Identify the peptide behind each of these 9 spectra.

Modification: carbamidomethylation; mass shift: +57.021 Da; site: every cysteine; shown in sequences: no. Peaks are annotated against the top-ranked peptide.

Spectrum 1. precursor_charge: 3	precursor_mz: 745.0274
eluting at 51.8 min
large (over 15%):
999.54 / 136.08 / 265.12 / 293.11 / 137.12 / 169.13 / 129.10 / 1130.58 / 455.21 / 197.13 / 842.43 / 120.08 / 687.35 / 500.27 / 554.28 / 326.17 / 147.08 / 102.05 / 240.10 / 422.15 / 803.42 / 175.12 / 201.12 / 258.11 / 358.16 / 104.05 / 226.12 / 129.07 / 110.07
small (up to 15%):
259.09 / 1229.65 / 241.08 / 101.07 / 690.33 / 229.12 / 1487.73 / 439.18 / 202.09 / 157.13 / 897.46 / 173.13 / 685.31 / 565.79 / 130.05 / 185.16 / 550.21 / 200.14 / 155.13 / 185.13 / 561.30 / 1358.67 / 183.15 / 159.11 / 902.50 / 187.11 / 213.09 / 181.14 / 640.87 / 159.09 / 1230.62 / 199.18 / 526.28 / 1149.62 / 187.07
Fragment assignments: 175.12 (y1 +R), 561.30 (y4 +EKE), 690.33 (y5 +E), 803.42 (y6 +L), 902.50 (y7 +V), 999.54 (y8 +P), 500.27 (y8++), 1130.58 (y9 +M), 565.79 (y9++), 1229.65 (y10 +V), 1487.73 (y12 +EE), 842.43 (y14++ +PV), 293.11 (b2 +YE), 422.15 (b3 +E), 550.21 (b4 +Q), 897.46 (y15-H2O++), 265.12 (a2), 169.13 (internal PV-CO), 197.13 (internal PV), 201.12 (internal VE-CO), 226.12 (internal QP), 229.12 (internal VE), 240.10 (internal EQ-H2O), 241.08 (internal EE-H2O), 258.11 (internal EQ), 259.09 (internal EE), 326.17 (internal PVE), 358.16 (internal VEE), 455.21 (internal PVEE), 554.28 (internal PVEEV), 101.07 (immonium Q), 102.05 (immonium E), 104.05 (immonium M), 136.08 (immonium Y)
Peptide matches:
* YEEQPVEEVMPVLEEKER: secure, 99%
Modifications: none | Calculated mass: 2232.0620 Da | Protein: Staphylococcal nuclease domain-containing protein 1 (SND1, Q7KZF4) | Location: 661-678 | Taxon: Homo sapiens | Order not fixed by the main ion series: Y1-E2, P5-V6, E15-E17

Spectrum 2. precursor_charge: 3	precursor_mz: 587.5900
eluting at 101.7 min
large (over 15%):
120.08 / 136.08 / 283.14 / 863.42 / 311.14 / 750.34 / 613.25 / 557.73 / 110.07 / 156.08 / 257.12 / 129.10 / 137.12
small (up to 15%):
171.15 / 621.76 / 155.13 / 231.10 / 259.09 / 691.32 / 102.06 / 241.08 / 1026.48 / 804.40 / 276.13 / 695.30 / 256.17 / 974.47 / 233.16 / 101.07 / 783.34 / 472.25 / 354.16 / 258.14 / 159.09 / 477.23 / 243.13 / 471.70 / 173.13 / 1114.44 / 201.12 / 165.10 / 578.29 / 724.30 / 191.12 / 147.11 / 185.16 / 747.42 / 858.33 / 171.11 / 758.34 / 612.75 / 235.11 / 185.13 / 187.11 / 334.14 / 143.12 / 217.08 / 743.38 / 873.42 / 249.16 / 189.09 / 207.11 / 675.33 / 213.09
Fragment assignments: 156.08 (y1 +H), 257.12 (y2 +T), 724.30 (y6), 471.70 (y8++ +AF), 1114.44 (y10 +GD), 557.73 (y10++), 621.76 (y11++ +Q), 259.09 (b2 +EE), 695.30 (b12++), 612.75 (y11-H2O++), 613.25 (y11-NH3++), 241.08 (b2-H2O), 354.16 (b3-H2O), 102.06 (a1), 231.10 (a2), 334.14 (internal DAF), 101.07 (immonium Q), 110.07 (immonium H), 120.08 (immonium F)
Peptide matches:
* EELFQGDAFHQSDTH: secure, 99%
Modifications: none | Calculated mass: 1759.7438 Da | Protein: Glucose-6-phosphate 1-dehydrogenase (G6PD, P11413) | Location: 18-32 | Taxon: Homo sapiens | Order not fixed by the main ion series: L3-F4, G6-D7, A8-F9, H10-S12

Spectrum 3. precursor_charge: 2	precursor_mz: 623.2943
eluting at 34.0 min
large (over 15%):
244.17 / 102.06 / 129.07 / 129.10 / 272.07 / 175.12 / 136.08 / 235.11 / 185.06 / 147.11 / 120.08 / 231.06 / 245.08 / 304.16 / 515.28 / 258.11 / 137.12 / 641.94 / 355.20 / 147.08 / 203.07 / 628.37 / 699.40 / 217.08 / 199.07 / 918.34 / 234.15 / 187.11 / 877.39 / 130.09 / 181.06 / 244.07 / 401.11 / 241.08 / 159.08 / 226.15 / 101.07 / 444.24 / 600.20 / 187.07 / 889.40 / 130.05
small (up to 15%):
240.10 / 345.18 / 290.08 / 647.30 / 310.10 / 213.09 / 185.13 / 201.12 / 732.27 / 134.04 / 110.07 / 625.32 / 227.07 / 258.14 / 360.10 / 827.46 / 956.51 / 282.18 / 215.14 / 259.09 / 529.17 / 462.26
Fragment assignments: 147.11 (y1 +K), 244.17 (y2 +P), 444.24 (y4 +AE), 515.28 (y5 +A), 258.14 (y5++), 628.37 (y6 +L), 699.40 (y7 +A), 827.46 (y8 +Q), 956.51 (y9 +E), 290.08 (b2 +EC), 129.10 (y1-H2O), 130.09 (y1-NH3), 226.15 (y2-H2O), 355.20 (y3-H2O), 272.07 (b2-H2O), 401.11 (b3-H2O), 529.17 (b4-H2O), 600.20 (b5-H2O), 102.06 (a1), 101.07 (immonium Q)
Peptide matches:
* ECEQALAAEPK: secure, 99%
Modifications: only the fixed ones | Calculated mass: 1244.5707 Da | Protein: Elongation factor 1-gamma (EEF1G, P26641) | Location: 265-275 | Taxon: Homo sapiens | Order not fixed by the main ion series: E1-C2, A8-E9

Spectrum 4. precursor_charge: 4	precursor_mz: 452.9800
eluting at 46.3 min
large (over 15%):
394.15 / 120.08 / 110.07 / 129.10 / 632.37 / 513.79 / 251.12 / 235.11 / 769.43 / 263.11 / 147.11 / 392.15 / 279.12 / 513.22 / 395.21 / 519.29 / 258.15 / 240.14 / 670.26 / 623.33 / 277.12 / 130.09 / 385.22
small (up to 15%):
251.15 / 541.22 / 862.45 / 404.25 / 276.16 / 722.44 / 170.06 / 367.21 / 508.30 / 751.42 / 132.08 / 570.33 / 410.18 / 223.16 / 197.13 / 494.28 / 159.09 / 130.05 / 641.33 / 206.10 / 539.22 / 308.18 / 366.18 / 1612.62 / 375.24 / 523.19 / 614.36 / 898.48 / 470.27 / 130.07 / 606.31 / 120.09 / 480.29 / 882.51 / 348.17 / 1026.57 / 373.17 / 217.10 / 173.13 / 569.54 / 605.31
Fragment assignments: 147.11 (y1 +K), 276.16 (y2 +E), 404.25 (y3 +K), 519.29 (y4 +D), 632.37 (y5 +L), 769.43 (y6 +H), 385.22 (y6++), 882.51 (y7 +I), 470.27 (y8++ +G), 1026.57 (y9 +S), 513.79 (y9++), 570.33 (y10++ +I), 279.12 (b2 +MF), 394.15 (b3 +D), 541.22 (b4 +F), 670.26 (b5 +E), 129.10 (y1-H2O), 130.09 (y1-NH3), 258.15 (y2-H2O), 130.07 (y2-NH3++), 614.36 (y5-H2O), 308.18 (y5-NH3++), 751.42 (y6-H2O), 251.12 (a2), 513.22 (a4), 223.16 (internal IH-CO), 235.11 (internal FD-CO), 251.15 (internal IH), 263.11 (internal FD), 277.12 (internal FE), 366.18 (internal HLD), 373.17 (internal DKE), 392.15 (internal DFE), 395.21 (internal SGIH), 410.18 (internal FDF), 494.28 (internal HLDK), 539.22 (internal FDFE), 110.07 (immonium H), 120.08 (immonium F)
Peptide matches:
* MFDFEISGIHLDKEK: secure, 99%
Modifications: none | Calculated mass: 1807.8815 Da | Protein: Mitochondrial intermediate peptidase (MIPEP, Q99797) | Location: 187-201 | Taxon: Homo sapiens | Order not fixed by the main ion series: M1-F2

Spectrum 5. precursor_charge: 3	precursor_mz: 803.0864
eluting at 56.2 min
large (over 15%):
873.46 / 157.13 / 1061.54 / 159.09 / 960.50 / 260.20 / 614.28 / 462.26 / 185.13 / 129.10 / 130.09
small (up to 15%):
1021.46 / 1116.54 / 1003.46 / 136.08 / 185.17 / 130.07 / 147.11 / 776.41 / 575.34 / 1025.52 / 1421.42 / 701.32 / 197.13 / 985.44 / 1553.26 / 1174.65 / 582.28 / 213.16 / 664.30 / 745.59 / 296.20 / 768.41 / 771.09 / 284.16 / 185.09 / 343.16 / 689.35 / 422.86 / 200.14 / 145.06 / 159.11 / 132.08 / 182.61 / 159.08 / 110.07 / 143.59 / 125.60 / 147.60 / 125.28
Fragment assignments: 147.11 (y1 +K), 260.20 (y2 +L), 462.26 (y4 +SD), 575.34 (y5 +L), 776.41 (y7 +SN), 873.46 (y8 +P), 960.50 (y9 +S), 1061.54 (y10 +T), 1174.65 (y11 +I), 185.13 (b2 +AI), 1021.46 (b12), 129.10 (y1-H2O), 130.09 (y1-NH3), 1003.46 (b12-H2O), 1116.54 (b13-H2O), 157.13 (a2), 145.06 (internal GS), 185.09 (internal SP), 185.17 (internal LV-CO), 213.16 (internal LV), 614.28 (internal PSNLSD)
Peptide matches:
* AIGSSAMASTSGLVITSPSNLSDLK: probable, 90%
Modifications: none | Calculated mass: 2406.2312 Da | Protein: Endophilin-B1 (SH3GLB1, Q9Y371) | Location: 278-302 | Taxon: Homo sapiens | Order not fixed by the main ion series: A1-I2, G3-G12, L13-V14, S19-N20, S22-D23

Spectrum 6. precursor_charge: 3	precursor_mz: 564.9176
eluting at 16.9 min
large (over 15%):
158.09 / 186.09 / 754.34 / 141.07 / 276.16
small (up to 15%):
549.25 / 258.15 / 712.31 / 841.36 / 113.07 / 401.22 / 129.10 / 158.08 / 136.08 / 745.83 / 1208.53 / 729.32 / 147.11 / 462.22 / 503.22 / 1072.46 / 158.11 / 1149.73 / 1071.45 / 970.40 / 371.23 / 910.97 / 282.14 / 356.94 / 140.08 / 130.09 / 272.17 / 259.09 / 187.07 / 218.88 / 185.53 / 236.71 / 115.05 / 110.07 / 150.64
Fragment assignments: 147.11 (y1 +K), 276.16 (y2 +E), 462.22 (y4 +GE), 549.25 (y5 +S), 712.31 (y6 +Y), 841.36 (y7 +E), 970.40 (y8 +E), 1071.45 (y9 +T), 754.34 (y13++), 503.22 (y13+++), 186.09 (b2 +NA), 129.10 (y1-H2O), 130.09 (y1-NH3), 258.15 (y2-H2O), 745.83 (y13-NH3++), 158.09 (a2), 187.07 (internal GE), 259.09 (internal EE), 110.07 (immonium H), 136.08 (immonium Y), 1072.46 (y9 M+1)
Peptide matches:
* NAPTTHTEEYSGEEK: secure, 99%
Modifications: none | Calculated mass: 1691.7275 Da | Protein: Protein arginine N-methyltransferase 5 (PRMT5, O14744) | Location: 170-184 | Taxon: Homo sapiens | Order not fixed by the main ion series: N1-A2, P3-H6, G12-E13

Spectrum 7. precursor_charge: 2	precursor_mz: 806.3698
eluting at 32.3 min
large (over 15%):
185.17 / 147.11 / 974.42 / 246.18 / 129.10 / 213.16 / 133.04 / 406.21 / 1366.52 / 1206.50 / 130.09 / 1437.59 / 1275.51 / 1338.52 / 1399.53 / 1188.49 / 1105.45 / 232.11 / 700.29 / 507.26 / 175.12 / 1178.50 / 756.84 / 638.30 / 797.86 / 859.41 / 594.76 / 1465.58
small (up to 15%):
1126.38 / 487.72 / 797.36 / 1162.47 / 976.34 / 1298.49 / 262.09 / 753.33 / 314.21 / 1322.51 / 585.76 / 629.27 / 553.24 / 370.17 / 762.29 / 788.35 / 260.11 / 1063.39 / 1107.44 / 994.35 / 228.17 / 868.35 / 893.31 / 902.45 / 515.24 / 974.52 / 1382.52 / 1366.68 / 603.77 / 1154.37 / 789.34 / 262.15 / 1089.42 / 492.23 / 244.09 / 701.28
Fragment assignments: 147.11 (y1 +K), 246.18 (y2 +V), 406.21 (y3 +C), 507.26 (y4 +T), 638.30 (y5 +M), 753.33 (y6 +D), 868.35 (y7 +D), 700.29 (y11++), 756.84 (y12++ +L), 213.16 (b2 +VL), 314.21 (b3 +T), 859.41 (b7), 487.72 (b8++ +D), 553.24 (b9++ +M), 603.77 (b10++ +T), 129.10 (y1-H2O), 130.09 (y1-NH3), 228.17 (y2-H2O), 594.76 (b10-H2O++), 185.17 (a2), 797.36 (parent-H2O++), 797.86 (parent-NH3++), 232.11 (internal CV-CO), 260.11 (internal CV), 262.09 (internal TC), 133.04 (immonium C(cam))
Peptide matches:
* VLTNCRDDMTCVK: secure, 99%
Modifications: only the fixed ones | Calculated mass: 1610.7215 Da | Protein: 4-trimethylaminobutyraldehyde dehydrogenase (ALDH9A1, P49189) | Location: 377-389 | Taxon: Homo sapiens | Order not fixed by the main ion series: N4-R6

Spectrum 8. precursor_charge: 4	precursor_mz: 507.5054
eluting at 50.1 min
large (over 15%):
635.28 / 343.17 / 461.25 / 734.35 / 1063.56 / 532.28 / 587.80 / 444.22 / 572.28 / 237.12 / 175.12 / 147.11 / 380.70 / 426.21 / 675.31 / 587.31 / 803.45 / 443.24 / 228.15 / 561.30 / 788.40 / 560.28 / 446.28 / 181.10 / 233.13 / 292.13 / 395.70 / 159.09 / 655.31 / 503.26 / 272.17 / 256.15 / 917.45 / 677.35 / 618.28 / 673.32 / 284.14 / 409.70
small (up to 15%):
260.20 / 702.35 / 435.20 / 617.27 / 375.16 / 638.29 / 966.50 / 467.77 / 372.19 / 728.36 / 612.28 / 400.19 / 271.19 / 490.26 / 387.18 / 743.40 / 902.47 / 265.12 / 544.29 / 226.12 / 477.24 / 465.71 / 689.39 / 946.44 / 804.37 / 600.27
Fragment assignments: 147.11 (y1 +K), 260.20 (y2 +I), 446.28 (y3 +W), 561.30 (y4 +D), 689.39 (y5 +K), 803.45 (y6 +N), 966.50 (y7 +Y), 1063.56 (y8 +P), 532.28 (y8++), 728.36 (y11++ +TYQ), 228.15 (b2 +RA), 343.17 (b3 +D), 444.22 (b4 +T), 572.28 (b5 +Q), 673.32 (b6 +T), 587.31 (y9-H2O++), 587.80 (y9-NH3++), 426.21 (b4-H2O), 655.31 (b6-H2O), 409.70 (b7-H2O++), 946.44 (b8-H2O), 226.12 (internal QP), 237.12 (internal TY-CO), 265.12 (internal TY), 292.13 (internal YQ), 375.16 (internal PYN), 503.26 (internal PYNK), 804.37 (internal PYNKDW), 159.09 (immonium W)
Peptide matches:
* RADTQTYQPYNKDWIK: secure, 99%
Modifications: none | Calculated mass: 2025.9908 Da | Protein: Enhancer of rudimentary homolog (ERH, P84090) | Location: 73-88 | Taxon: Homo sapiens | Order not fixed by the main ion series: R1-A2, Y7-Q8

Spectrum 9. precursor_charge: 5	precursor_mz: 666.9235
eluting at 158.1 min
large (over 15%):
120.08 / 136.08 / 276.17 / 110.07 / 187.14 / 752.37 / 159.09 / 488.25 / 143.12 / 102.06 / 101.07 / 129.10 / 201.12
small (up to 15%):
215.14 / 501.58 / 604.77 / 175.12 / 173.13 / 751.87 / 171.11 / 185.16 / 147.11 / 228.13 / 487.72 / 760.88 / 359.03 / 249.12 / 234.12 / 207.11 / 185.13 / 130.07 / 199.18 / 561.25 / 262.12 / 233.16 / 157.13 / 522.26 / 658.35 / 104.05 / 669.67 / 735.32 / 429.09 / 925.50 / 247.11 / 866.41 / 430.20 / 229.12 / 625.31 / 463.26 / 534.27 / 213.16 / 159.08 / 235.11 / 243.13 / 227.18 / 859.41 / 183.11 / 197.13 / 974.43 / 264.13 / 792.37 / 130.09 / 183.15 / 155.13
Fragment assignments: 175.12 (y1 +R), 276.17 (y2 +T), 488.25 (y4 +PD), 625.31 (y5 +H), 859.41 (y7 +SF), 430.20 (y7++), 974.43 (y8 +N(+0.98)), 487.72 (y8++), 561.25 (y9++ +F), 604.77 (y10++ +S), 735.32 (y12++ +NF), 760.88 (b13++), 751.87 (b13-H2O++), 752.37 (b13-NH3++), 866.41 (b15-NH3++), 101.07 (a1), 264.13 (a2), 173.13 (internal IS-CO), 183.11 (internal IS-H2O), 201.12 (internal IS), 207.11 (internal FS-CO), 215.14 (internal LE-CO), 228.13 (internal LN), 229.12 (internal EV), 234.12 (internal NF-CO), 235.11 (internal FS), 243.13 (internal LE), 262.12 (internal NF), 102.06 (immonium E), 104.05 (immonium M), 110.07 (immonium H), 120.08 (immonium F), 136.08 (immonium Y)
Peptide matches:
* QYLEEVHISHVGQPMLNFSFN(+0.98)SFHPDTR: probable, 90%
Modifications: deamidation on N21 | Calculated mass: 3329.5564 Da | Protein: Peroxynitrite isomerase THAP4 (THAP4, Q8WY91) | Location: 449-476 | Taxon: Homo sapiens | Order not fixed by the main ion series: Q1-Q13, P14-L16, N17-F18, S22-F23, P25-D26

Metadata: The sample was obtained from Homo sapiens. Fragmentation technique: HCD.